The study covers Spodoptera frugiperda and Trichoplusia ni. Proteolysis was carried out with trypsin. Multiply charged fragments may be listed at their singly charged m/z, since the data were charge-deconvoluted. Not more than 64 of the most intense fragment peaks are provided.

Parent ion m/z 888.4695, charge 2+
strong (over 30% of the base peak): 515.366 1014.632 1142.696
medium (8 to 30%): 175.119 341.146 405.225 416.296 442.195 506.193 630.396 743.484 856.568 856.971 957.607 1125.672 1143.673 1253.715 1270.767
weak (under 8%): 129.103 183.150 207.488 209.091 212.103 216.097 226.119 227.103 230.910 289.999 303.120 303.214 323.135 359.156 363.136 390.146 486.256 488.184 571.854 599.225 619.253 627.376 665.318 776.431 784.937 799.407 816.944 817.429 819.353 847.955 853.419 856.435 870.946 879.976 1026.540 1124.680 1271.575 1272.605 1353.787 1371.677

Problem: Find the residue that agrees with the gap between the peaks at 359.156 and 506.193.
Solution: Delta = 147.037; match: methionine (M) with oxidation (residue mass 147.035).

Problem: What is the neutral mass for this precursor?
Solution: 1774.924 Da = 2 × (m/z − 1.00728).

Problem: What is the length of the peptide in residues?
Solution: It has 15 residues.

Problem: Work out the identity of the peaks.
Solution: {"175.119": "y_1", "303.214": "y_2", "416.296": "y_3", "515.366": "y_4", "630.396": "y_5", "743.484": "y_6", "856.568": "y_7", "957.607": "y_8", "1014.632": "y_9", "1142.696": "y_10", "571.854": "y_10^2", "1270.767": "y_11", "816.944": "y_14^2", "359.156": "b_3", "506.193": "b_4", "1124.680": "y_10-H2O", "1125.672": "y_10-NH3", "1253.715": "y_11-NH3", "627.376": "y_11-NH3^2", "1353.787": "y_12-CH4SO", "227.103": "b_2-H2O", "341.146": "b_3-H2O", "442.195": "b_4-CH4SO", "488.184": "b_4-H2O", "216.097": "int(TN)", "363.136": "int(TNM[Oxidation])", "390.146": "int(NM[Oxidation]Q)"}

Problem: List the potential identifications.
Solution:
  [Acetyl]-TTNM[Oxidation]QQGTILDVLKR [99%]

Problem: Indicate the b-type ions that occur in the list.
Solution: b3 and b4.

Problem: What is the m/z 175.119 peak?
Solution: m/z 175.119 is y_1: the last residue (R), charge 1+.